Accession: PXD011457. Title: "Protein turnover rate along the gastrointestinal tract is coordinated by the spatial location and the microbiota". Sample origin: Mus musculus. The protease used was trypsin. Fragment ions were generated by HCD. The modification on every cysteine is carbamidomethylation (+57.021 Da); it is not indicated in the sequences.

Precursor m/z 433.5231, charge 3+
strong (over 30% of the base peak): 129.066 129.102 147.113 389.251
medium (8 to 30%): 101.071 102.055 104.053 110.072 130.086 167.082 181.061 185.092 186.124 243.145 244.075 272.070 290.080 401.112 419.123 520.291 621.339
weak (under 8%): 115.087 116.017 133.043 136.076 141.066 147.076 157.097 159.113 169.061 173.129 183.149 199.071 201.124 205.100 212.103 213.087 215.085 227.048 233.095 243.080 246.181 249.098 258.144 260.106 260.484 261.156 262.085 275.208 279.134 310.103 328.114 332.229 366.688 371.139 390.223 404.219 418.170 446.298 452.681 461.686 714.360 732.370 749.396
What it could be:
* ECEMQTMGGKK (0.99)
Mods: only the fixed ones
Matched intensity: 58%
Cleavages seen: 9 of 10
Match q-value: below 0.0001
From protein: Gastrotropin (Fabp6, P51162)
Taxon: Mus musculus
Measured neutral mass: 1297.547 Da
Residues whose order the peaks leave open: E1-C2
Annotated peaks:
- 101.071: imm(Q)
- 102.055: a1
- 104.053: imm(M)
- 129.102: y1-H2O
- 130.086: y1-NH3
- 133.043: imm(C(cam))
- 147.113: y1
- 243.145: internal GGK
- 262.085: a2
- 272.070: b2-H2O
- 275.208: y2
- 290.080: b2
- 332.229: y3
- 366.688: y7-NH3^2+
- 389.251: y4
- 401.112: b3-H2O
- 419.123: b3
- 520.291: y5
- 621.339: y6
- 732.370: y7-NH3
- 749.396: y7